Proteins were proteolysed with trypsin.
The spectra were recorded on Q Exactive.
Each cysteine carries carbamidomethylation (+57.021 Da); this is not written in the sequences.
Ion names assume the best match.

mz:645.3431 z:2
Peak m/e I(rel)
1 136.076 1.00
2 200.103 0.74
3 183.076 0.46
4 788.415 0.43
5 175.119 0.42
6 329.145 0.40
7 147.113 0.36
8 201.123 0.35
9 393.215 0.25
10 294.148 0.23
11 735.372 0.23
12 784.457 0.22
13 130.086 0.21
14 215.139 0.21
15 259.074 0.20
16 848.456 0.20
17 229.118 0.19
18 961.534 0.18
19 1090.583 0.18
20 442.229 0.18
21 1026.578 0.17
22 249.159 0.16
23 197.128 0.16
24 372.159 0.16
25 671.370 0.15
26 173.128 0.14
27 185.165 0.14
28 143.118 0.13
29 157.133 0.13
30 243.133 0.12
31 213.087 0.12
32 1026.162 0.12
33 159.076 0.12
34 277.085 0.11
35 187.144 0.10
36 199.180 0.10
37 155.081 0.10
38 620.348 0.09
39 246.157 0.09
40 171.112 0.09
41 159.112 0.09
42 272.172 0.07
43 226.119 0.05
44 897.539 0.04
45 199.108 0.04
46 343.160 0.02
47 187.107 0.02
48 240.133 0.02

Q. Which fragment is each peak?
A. {"y1-NH3": 130.086, "y1": 147.113, "b2-NH3": 183.076, "b2": 200.103, "y2": 294.148, "b3": 329.145, "IDN internal": 343.160, "y3": 393.215, "b4": 442.229, "y5": 620.348, "y6-CH4SO": 671.370, "y6": 735.372, "y7-CH4SO": 784.457, "y7": 848.456, "y8-CH4SO": 897.539, "y8": 961.534, "y9-CH4SO": 1026.578, "y9": 1090.583}

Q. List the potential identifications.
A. AQELIDNLVM[+15.9949]K (99%)

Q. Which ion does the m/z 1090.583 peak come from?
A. Peak at m/z 1090.583, assigned y9: the last 9 residues (ELIDNLVMK), charge 1+.

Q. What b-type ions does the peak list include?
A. b2, b3 and b4.

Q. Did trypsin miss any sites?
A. No, none.

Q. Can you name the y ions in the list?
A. y1, y2, y3, y5, y6, y7, y8 and y9.